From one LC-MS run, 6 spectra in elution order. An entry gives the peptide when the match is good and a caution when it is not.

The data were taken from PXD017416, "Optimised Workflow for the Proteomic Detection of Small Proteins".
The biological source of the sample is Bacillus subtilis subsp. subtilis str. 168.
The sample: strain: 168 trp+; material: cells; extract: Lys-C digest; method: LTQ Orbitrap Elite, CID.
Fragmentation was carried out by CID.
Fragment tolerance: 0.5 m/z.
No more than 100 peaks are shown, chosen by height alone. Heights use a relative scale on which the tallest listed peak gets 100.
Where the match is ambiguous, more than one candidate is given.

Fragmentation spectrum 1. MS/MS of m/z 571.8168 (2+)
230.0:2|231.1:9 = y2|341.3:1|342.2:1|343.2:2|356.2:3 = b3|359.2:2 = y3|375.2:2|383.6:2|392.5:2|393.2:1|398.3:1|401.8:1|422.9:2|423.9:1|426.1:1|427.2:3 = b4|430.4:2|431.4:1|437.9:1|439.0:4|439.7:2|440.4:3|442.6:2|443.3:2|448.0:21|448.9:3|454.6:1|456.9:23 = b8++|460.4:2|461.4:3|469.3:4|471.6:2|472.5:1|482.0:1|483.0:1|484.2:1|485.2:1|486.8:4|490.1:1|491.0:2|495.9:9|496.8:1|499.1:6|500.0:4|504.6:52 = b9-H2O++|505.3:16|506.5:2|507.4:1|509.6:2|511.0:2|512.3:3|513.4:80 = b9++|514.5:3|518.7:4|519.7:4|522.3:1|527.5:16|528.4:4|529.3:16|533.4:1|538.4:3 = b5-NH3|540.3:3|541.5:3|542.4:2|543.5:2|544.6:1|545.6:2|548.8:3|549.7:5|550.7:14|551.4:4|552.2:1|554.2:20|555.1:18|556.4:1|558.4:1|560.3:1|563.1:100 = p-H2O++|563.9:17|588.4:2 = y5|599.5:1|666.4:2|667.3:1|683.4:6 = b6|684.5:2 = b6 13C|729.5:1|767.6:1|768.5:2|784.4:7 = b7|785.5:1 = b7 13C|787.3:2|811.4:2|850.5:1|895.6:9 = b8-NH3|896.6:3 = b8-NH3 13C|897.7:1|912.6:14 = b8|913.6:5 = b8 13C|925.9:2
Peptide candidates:
1. QARAQQTQLV (confidence 0.95)
Protein's organism: Bacillus subtilis

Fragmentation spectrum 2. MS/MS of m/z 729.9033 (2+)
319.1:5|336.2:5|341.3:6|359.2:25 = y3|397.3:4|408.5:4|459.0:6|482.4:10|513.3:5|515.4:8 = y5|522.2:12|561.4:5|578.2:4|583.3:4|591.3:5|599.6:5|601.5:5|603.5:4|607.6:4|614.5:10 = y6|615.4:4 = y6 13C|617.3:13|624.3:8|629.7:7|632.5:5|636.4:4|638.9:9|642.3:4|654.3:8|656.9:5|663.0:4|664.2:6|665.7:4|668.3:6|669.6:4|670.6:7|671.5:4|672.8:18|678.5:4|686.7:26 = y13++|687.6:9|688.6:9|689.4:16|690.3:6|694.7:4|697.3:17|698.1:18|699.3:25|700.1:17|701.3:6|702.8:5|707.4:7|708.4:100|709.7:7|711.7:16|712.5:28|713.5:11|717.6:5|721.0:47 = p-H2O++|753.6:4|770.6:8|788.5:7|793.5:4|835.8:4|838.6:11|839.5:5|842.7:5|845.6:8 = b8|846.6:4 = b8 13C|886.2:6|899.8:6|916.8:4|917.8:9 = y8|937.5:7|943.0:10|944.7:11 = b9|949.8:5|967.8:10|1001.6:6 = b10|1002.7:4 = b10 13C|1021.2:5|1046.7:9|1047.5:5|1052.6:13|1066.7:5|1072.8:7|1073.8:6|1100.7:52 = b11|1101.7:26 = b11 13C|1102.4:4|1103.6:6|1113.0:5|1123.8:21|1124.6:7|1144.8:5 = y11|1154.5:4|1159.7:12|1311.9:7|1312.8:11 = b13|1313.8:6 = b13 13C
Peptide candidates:
1. SNIGVARFVGVPDK (confidence 0.75)

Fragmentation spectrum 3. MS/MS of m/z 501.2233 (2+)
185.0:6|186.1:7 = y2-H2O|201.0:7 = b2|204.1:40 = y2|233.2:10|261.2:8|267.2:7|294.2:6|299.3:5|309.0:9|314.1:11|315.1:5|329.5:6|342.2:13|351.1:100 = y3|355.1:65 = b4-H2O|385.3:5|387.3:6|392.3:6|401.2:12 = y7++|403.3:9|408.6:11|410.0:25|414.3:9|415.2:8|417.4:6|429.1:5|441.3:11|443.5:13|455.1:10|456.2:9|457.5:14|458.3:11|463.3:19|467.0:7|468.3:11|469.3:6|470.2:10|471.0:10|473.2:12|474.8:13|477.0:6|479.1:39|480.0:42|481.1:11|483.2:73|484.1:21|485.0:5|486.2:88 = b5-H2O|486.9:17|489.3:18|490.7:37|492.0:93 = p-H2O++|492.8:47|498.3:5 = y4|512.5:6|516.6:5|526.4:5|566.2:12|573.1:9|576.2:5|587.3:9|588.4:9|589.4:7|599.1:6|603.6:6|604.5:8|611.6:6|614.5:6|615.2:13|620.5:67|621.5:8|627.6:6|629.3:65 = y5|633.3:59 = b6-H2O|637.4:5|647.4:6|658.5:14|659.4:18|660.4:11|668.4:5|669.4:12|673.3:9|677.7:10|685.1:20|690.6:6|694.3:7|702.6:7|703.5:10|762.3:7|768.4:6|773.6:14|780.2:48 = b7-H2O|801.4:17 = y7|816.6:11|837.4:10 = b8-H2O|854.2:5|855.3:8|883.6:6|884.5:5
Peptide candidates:
1. EAGDMFFGK (confidence 0.85)
Protein's organism: Bacillus subtilis

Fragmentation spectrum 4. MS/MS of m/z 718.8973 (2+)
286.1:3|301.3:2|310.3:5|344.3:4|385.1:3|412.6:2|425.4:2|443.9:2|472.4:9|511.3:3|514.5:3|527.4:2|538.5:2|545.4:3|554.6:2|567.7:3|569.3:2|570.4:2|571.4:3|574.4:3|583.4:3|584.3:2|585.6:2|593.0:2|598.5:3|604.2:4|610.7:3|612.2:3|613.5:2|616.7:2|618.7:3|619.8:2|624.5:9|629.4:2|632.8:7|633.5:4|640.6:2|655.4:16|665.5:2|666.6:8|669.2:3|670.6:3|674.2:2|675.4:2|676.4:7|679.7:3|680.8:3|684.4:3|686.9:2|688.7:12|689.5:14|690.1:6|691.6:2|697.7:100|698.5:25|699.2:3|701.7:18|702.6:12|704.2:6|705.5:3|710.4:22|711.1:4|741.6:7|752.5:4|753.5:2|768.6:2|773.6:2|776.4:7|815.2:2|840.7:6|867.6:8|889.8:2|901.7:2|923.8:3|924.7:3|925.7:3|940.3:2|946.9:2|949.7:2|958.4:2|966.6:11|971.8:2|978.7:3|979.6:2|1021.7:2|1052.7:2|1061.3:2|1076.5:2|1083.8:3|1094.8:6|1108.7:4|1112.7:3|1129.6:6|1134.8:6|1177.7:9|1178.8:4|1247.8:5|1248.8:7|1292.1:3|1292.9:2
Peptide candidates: no reliable match

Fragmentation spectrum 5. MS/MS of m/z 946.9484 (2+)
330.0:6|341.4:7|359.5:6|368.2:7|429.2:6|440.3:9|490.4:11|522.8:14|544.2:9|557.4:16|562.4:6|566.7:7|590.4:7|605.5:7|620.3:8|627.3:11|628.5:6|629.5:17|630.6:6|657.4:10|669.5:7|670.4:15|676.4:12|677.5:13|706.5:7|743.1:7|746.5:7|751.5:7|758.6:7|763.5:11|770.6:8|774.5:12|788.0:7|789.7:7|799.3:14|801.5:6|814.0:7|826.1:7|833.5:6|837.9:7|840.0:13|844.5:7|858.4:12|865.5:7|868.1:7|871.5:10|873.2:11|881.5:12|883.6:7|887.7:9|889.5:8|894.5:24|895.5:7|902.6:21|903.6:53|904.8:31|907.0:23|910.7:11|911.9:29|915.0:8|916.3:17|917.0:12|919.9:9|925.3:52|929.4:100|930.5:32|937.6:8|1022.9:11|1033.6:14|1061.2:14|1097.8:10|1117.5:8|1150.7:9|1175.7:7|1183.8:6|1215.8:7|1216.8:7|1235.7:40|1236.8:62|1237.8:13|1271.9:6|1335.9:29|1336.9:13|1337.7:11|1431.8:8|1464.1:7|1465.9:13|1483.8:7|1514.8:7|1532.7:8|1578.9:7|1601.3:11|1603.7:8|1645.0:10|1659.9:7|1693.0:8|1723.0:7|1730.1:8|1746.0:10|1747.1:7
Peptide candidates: no peptide assigned

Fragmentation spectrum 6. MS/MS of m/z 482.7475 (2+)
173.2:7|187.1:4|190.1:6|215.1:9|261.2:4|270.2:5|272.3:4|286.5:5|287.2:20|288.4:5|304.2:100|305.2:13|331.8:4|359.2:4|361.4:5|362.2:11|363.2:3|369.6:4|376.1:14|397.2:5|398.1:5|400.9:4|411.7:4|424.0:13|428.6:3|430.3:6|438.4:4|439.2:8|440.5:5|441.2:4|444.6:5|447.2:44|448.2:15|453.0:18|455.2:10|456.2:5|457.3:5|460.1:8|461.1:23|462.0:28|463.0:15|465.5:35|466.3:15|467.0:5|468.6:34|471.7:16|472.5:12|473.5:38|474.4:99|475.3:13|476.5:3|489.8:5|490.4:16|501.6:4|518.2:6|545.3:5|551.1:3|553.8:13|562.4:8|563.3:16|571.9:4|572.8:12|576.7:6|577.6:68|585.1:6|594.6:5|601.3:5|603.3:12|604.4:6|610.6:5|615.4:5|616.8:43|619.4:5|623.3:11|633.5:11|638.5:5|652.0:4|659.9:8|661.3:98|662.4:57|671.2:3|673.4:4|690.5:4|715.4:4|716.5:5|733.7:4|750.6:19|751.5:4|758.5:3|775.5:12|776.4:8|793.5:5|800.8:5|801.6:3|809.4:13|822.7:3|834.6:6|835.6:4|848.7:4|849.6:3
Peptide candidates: none found